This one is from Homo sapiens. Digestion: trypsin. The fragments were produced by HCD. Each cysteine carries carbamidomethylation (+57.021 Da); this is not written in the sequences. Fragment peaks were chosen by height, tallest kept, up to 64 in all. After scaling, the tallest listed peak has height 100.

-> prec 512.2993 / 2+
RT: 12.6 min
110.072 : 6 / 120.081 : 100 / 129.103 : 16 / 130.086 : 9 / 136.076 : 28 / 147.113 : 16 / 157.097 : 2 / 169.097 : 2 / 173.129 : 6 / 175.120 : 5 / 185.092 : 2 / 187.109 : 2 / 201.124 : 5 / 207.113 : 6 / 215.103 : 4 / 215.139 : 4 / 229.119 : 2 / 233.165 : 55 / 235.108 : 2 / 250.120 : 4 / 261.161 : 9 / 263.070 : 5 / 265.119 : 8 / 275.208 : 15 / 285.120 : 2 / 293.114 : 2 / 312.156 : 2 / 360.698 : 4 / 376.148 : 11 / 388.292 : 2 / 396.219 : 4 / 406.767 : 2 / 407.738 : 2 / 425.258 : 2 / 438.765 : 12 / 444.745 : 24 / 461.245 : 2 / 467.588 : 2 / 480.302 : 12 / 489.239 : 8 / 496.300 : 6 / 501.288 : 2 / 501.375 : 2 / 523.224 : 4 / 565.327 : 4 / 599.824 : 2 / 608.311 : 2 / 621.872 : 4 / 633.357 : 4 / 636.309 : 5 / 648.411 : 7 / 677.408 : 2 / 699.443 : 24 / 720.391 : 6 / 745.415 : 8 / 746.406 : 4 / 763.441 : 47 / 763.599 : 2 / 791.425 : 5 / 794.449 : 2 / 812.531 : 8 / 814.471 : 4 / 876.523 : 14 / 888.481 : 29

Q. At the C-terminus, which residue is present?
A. Residue: lysine (K).

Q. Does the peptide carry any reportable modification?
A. Yes. Modification(s): oxidation on M4.

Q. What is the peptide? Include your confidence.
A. {"FLDM[+15.9949]LIKK": "near certain"}

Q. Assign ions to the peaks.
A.
120.081  imm F
233.165  a2
763.441  y6
699.443  y6-CH4SO
129.103  y1-H2O
147.113  y1
275.208  y2
876.523  y7
480.302  precursor-CH4SO++
438.765  y7++
130.086  y1-NH3
261.161  b2
812.531  y7-CH4SO
489.239  int LDM[+15.9949]L
648.411  y5
636.309  b5
201.124  int LD-CO
263.070  int DM[+15.9949]
746.406  y6-NH3
523.224  b4
501.375  y4
388.292  y3
608.311  a5
406.767  y7-CH4SO++
229.119  int LD

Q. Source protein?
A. Apolipoprotein B-100 (APOB, P04114), residues 2419 to 2426.

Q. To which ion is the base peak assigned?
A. The peak at m/z 120.081 is imm F: the immonium ion of phenylalanine.

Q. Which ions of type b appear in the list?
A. b2, b4 and b5.